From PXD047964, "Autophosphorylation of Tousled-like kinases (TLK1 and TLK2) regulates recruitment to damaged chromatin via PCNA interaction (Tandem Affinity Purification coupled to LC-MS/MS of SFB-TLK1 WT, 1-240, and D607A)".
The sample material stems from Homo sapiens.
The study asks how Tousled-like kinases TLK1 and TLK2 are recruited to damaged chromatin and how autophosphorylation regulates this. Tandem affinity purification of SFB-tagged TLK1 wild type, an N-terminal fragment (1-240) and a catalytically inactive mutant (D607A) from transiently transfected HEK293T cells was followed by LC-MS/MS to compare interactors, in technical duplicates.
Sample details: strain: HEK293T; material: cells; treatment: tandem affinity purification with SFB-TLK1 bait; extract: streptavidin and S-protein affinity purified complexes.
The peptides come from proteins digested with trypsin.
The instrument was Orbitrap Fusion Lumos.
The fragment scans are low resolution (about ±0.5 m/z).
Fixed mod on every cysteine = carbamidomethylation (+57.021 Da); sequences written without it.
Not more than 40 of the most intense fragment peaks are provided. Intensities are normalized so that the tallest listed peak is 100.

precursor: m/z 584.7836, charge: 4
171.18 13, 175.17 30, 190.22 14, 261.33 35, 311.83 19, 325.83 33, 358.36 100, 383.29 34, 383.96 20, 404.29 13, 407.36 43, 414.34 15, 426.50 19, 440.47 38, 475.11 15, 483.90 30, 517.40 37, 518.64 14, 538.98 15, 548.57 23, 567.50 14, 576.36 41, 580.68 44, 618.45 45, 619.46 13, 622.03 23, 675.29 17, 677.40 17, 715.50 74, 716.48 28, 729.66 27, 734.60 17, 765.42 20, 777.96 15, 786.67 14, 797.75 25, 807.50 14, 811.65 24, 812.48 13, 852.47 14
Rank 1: RIHNEDNSQFKDHPTLNDR - high
Formula: C97H150N34O34; Calculated mass: 2335.1054 Da; Error: -0.0 ppm; Backbone bonds with an ion: 14 of 18; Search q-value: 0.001; Protein match: Serine/threonine-protein kinase tousled-like 2 (TLK2, Q86UE8); Position in protein: 443-461; Species: Homo sapiens; Precursor neutral mass: 2335.105 Da
Fragment matches:
175.17 → y1
261.33 → b4++
325.83 → b5++
358.36 → y6++
383.29 → b6++
404.29 → y3
407.36 → b3
440.47 → b7++
483.90 → b8++
517.40 → y4
538.98 → b9-H2O++
548.57 → y9++
580.68 → precursor-H2O++++
618.45 → y5
619.46 → y5 isotope
622.03 → y10++
715.50 → y6
716.48 → y6 isotope
729.66 → y12++
765.42 → b6
786.67 → y13++
811.65 → b13++
852.47 → y7